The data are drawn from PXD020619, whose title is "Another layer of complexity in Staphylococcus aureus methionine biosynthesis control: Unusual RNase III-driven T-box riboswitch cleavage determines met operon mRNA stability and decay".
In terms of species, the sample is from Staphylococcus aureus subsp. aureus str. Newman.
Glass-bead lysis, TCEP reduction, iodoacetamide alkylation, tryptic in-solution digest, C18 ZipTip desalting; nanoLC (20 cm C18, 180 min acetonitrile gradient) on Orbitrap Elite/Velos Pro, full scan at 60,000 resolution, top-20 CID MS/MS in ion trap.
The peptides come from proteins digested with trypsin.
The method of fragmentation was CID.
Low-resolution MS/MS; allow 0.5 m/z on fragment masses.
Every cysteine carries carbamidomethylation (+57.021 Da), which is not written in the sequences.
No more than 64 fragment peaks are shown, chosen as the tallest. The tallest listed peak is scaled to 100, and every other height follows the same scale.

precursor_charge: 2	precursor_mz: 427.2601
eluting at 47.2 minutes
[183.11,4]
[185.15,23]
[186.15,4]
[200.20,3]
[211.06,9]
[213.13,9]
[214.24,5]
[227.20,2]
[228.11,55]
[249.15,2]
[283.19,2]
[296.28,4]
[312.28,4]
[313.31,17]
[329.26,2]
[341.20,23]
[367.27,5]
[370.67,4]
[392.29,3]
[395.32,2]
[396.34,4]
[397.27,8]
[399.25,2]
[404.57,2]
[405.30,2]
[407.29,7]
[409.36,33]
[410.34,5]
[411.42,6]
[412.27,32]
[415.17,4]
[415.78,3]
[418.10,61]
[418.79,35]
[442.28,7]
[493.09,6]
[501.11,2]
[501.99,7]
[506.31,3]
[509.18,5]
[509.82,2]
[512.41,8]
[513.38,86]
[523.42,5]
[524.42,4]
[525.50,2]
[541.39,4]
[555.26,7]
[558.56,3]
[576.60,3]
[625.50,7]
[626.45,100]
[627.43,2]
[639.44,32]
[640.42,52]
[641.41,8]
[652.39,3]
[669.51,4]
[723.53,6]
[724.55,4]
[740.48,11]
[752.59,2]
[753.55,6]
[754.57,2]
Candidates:
1) LNITVQR(+10)	0.99
Mods: a heavy SILAC label on R7
Chemical formula: C30[13C]6H66N8[15N]4O11
Calculated monoisotopic mass: 852.5057 Da
Matched intensity: 57%
Cleavages seen: 6 of 6
Organism: Staphylococcus aureus
Precursor neutral mass: 852.506 Da
Ion assignments: y1 = 185.15, a2 = 200.20, b2-NH3 = 211.06, b2 = 228.11, a3 or y2 = 313.31, b3 = 341.20, y3 = 412.27, precursor-H2O²⁺ = 418.10, b4 = 442.28, y4 = 513.38, b5-H2O = 523.42, b5 = 541.39, y5 = 626.45, y5 M+1 = 627.43, b6-NH3 = 652.39, b6 = 669.51, y6 = 740.48